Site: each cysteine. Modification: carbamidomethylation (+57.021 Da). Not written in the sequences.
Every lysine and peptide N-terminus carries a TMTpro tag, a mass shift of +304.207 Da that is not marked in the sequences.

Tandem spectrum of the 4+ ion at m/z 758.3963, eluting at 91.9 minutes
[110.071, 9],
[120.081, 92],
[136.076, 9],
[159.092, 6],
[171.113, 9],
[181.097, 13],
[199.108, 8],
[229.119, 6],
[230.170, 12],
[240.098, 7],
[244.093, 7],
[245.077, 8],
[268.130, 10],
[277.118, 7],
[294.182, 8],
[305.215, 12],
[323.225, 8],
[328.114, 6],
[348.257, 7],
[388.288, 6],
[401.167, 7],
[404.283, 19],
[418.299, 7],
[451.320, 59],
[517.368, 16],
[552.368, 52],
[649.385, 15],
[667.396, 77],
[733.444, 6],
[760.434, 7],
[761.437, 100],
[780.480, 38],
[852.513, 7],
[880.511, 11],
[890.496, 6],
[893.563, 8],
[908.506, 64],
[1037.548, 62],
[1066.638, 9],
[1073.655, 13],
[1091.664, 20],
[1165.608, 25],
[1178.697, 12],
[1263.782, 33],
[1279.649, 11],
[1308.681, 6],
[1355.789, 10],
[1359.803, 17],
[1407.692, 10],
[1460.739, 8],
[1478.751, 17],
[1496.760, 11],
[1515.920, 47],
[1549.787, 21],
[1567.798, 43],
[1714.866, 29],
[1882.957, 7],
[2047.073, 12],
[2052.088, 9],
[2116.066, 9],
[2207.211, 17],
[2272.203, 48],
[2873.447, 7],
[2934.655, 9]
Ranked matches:
1. VLDEFEQNEDETVSPTLLDTK (99%)
Mods: only the fixed ones; Theoretical neutral mass: 3029.5578 Da; Precursor mass error: -0.6 ppm; Intensity explained: 61%; Bond coverage: 14 of 20; Organism: Rattus norvegicus; Observed mass: 3029.556 Da; Stretches of unproven order: D3-E4, E9-V13, P15-T16
Fragment assignments:
761.437  b4
120.081  Imm-F
667.396  y3
908.506  b5
1037.548  b6
451.320  y1
552.368  y2
780.480  y4
1165.608  b7
1091.664  y7
404.283  b1
517.368  b2
649.385  y3-H2O
1073.655  y7-H2O
181.097  internal-PT-H2O
305.215  cleaved tag
1178.697  y8
880.511  a5
1279.649  b8
171.113  internal-PT-CO
199.108  internal-PT
245.077  internal-DE
893.563  y5
277.118  internal-EF
244.093  internal-NE
229.119  internal-LD
733.444  a4
890.496  b5-H2O

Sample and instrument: The sample originates from Rattus norvegicus. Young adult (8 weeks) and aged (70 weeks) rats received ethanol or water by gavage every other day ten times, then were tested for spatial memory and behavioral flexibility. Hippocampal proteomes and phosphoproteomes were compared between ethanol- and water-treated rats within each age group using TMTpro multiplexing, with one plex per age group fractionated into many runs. Experimental condition: material: hippocampus; time: young adult (8 weeks old at start); tmt mix: ethanol gavage and water gavage rats; fraction: 14. The proteins were cleaved with trypsin. Analysis was carried out on Q Exactive HF.